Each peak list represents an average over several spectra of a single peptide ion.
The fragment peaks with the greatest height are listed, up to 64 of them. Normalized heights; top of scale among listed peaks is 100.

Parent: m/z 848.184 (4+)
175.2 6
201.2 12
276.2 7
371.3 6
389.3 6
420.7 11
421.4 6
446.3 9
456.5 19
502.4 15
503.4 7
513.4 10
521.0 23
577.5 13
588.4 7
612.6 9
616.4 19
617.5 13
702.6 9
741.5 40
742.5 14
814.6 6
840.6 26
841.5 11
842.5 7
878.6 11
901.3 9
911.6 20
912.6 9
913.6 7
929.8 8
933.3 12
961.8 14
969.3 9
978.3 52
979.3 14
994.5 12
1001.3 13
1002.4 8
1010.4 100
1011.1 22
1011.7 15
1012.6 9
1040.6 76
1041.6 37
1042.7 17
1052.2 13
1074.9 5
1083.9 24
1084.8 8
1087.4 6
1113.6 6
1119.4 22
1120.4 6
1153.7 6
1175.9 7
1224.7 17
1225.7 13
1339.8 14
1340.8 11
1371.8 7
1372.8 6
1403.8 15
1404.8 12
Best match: RAGLDVEVAEIAFPGPGHGLPEGLENM[Oxidation]DLLTR
Est. probability: 99%
Other possibilities: none in contention
Modified residues: oxidation on M27 | Elemental formula: C148H237N41O48S | Monoisotopic mass: 3388.7085 Da | Explained intensity: 63% | Backbone bonds with an ion: 15 of 31
Explained peaks: 175.2 is y1, 276.2 is y2, 389.3 is y3, 456.5 is b9 2+, 502.4 is y4, 513.4 is b5, 521.0 is b10 2+, 577.5 is b11 2+, 702.6 is y12 2+, 741.5 is b7, 742.5 is b7 13C, 840.6 is b8 or b17 2+, 878.6 is y7, 911.6 is b9, 912.6 is b9 13C, 933.3 is y17 2+, 961.8 is y18 2+, 994.5 is b20 2+, 1001.3 is y19-H2O 2+ or b29 3+, 1010.4 is y19 2+, 1040.6 is b10, 1041.6 is b10 13C, 1083.9 is y20 2+, 1119.4 is y21 2+, 1153.7 is b11, 1175.9 is y22 2+, 1224.7 is b12, 1225.7 is b12 13C, 1371.8 is b13, 1372.8 is b13 13C, 1403.8 is y12, 1404.8 is y12 13C

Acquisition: The biological material was derived from Zea mays. The technique used to fragment the peptides was HCD. Fragment tolerance: 0.5 m/z.